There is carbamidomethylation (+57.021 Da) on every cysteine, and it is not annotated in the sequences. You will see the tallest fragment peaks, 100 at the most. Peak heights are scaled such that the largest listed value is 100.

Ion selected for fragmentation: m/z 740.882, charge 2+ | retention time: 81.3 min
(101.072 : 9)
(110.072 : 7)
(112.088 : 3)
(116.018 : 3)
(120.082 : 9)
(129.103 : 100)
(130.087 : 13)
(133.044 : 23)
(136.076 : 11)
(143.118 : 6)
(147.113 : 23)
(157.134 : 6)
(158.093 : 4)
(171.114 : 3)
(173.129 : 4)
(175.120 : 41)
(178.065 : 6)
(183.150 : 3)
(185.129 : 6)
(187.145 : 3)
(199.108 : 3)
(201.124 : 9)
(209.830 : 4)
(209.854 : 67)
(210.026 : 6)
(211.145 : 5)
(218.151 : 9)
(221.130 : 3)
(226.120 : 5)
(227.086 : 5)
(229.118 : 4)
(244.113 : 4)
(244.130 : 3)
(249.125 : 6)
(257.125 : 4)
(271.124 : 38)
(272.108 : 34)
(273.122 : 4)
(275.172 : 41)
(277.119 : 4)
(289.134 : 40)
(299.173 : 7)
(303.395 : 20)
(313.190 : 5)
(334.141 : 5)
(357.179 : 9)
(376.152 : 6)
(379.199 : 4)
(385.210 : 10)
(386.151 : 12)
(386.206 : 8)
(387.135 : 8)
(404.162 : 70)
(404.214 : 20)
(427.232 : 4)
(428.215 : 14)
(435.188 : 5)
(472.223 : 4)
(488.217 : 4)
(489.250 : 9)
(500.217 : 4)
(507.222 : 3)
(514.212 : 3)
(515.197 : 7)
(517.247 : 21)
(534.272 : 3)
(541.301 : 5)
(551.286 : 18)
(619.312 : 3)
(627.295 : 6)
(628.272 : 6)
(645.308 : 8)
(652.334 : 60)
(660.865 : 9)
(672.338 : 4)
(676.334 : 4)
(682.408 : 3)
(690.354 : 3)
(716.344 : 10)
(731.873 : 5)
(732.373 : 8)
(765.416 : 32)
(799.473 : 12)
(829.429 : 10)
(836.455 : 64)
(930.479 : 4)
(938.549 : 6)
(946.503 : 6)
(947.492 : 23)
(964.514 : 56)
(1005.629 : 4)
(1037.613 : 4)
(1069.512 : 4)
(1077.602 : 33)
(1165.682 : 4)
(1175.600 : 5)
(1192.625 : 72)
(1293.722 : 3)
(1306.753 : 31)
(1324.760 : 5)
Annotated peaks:
101.072	imm. Q
120.082	imm. F
129.103	y1-H2O
130.087	y1-NH3
133.044	a1
147.113	y1
157.134	internal-AI-CO
185.129	internal-AI
201.124	y2-NH3
218.151	y2
221.130	internal-TF-CO
229.118	internal-DI
244.130	internal-KD
249.125	internal-TF
271.124	b2-H2O
272.108	b2-NH3
275.172	y3
277.119	internal-FE
289.134	b2
313.190	internal-IQA
334.141	internal-FEG
357.179	internal-DIQ
386.151	b3-H2O
386.206	y4-H2O
387.135	b3-NH3
404.162	b3
404.214	y4
428.215	internal-DIQA
435.188	internal-TFEG
489.250	a4
500.217	b4-NH3
517.247	b4
551.286	y5
627.295	b5-H2O
645.308	b5
652.334	y6
660.865	y12²⁺
716.344	b6
731.873	precursor-H2O²⁺
732.373	precursor-NH3²⁺
765.416	y7
829.429	b7
836.455	y8
930.479	b8
946.503	y9-H2O
947.492	y9-NH3
964.514	y9
1077.602	y10
1175.600	y11-NH3
1192.625	y11
First choice: CKDIQAITFEGAK
Chance of being right: 0.99
Mods: only the fixed ones; Observed mass: 1479.749 Da

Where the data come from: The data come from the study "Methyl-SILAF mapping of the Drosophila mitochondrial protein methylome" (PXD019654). Sampled organism(s): Drosophila melanogaster. Peptides were produced with trypsin as the protease. The spectra were recorded with HCD fragmentation.